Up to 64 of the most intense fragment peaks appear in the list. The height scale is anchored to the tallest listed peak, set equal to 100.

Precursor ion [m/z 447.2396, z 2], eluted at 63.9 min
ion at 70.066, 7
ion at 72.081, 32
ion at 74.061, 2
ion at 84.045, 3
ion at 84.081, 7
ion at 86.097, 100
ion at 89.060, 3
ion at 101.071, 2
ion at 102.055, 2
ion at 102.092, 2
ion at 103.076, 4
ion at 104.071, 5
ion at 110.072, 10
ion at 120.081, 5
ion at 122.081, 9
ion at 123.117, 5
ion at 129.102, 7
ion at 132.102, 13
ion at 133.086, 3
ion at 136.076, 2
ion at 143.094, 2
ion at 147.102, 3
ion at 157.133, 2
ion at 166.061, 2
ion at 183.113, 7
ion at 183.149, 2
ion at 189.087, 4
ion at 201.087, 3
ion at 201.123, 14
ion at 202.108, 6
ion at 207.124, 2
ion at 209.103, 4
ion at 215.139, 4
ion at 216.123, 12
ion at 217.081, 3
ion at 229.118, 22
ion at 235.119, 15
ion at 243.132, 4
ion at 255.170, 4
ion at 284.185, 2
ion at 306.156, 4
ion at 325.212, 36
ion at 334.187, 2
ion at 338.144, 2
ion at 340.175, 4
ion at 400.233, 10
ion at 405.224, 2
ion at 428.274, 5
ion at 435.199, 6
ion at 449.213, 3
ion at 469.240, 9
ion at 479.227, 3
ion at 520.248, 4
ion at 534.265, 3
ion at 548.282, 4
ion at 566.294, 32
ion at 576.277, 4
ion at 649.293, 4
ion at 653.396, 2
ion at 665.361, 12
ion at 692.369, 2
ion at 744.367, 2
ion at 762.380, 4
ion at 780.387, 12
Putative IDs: {"LDVPHAEL": "99%"}
Modified residues: none
Formula: C40H64N10O13
Theoretical neutral mass: 892.4654 Da
Error: -0.9 ppm
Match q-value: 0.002
Protein match: PAS domain-containing serine/threonine-protein kinase (PASK, Q96RG2)
Residues: 675-682
Neutral mass: 892.465 Da
Order not shown by the fragments: H5-E7
Interpreted peaks: 132.102 -> y1, 469.240 -> y4, 566.294 -> y5, 665.361 -> y6, 780.387 -> y7, 229.118 -> b2, 762.380 -> b7, 243.132 -> y2-H2O, 548.282 -> y5-H2O, 744.367 -> b7-H2O, 201.123 -> a2, 201.087 -> internal AE, 207.124 -> internal PH-CO, 209.103 -> internal HA, 235.119 -> internal PH, 306.156 -> internal PHA, 334.187 -> internal VPH, 338.144 -> internal HAE, 405.224 -> internal VPHA, 435.199 -> internal PHAE, 449.213 -> internal DVPH, 70.066 -> imm. P, 72.081 -> imm. V, 84.045 -> imm. E-H2O, 86.097 -> imm. L/I, 102.055 -> imm. E, 110.072 -> imm. H

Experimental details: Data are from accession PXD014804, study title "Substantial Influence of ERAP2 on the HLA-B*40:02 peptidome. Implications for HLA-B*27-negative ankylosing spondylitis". The analysed material came from Homo sapiens. The experiment did not involve protease digestion of the sample. Mass spectrometer Q Exactive, fragmentation HCD.